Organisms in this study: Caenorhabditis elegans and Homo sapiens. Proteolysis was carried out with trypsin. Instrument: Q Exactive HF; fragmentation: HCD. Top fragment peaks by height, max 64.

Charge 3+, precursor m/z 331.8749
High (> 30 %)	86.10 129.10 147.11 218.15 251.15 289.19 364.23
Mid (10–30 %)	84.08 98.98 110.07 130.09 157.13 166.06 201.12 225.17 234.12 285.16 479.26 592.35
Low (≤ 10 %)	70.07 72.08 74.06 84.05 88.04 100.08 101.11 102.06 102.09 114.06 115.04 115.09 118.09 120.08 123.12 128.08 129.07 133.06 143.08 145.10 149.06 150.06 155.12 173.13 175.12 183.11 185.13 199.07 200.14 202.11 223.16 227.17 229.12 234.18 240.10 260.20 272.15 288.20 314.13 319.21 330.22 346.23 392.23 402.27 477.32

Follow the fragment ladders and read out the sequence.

The 3+ precursor at m/z 331.8749 corresponds to a neutral mass of 992.603 Da.

With water plus a proton (19.018) as the starting point, the y ladder from the C-terminus reads:
y1 147.11: +128.09 = K
y2 218.15: +71.04 = A
y3 289.19: +71.04 = A
y4 402.27: +113.08 = L/I
From the last y ion to the intact peptide (MH+): 591.34 = an unassigned stretch

Stepping through the b ions from the N-terminus, beginning from a proton (1.007):
b2 251.15: +250.14 = possibly H + L/I (order not shown)
b3 364.23: +113.08 = L/I
b4 477.32: +113.09 = L/I
b5 592.35: +115.03 = D

Putting the steps together: {250.14}LLDLAAK. This is not a full sequence. Read L as L or I.

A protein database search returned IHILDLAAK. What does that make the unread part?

250.14 Da is IH, whose residues add up to 250.143.
The whole peptide comes to 992.602 Da, against 992.603 measured.

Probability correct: 0.99
Explained peaks: y1++ at 74.06, immonium K-NH3 at 84.08, immonium L/I at 86.10, immonium D at 88.04, immonium K at 101.11, immonium H at 110.07, internal AA-CO at 115.09, y1-H2O at 129.10, y1-NH3 at 130.09, internal AA at 143.08, y3++ at 145.10, y1 at 147.11, internal LA-CO at 157.13, internal LA at 185.13, y2-H2O at 200.14, y2-NH3 at 201.12, y2 at 218.15, a2 at 223.16, internal LD at 229.12, b2 at 251.15, y3 at 289.19, b3-H2O at 346.23, b3 at 364.23, y4 at 402.27, b4 at 477.32, internal HILD at 479.26, b5 at 592.35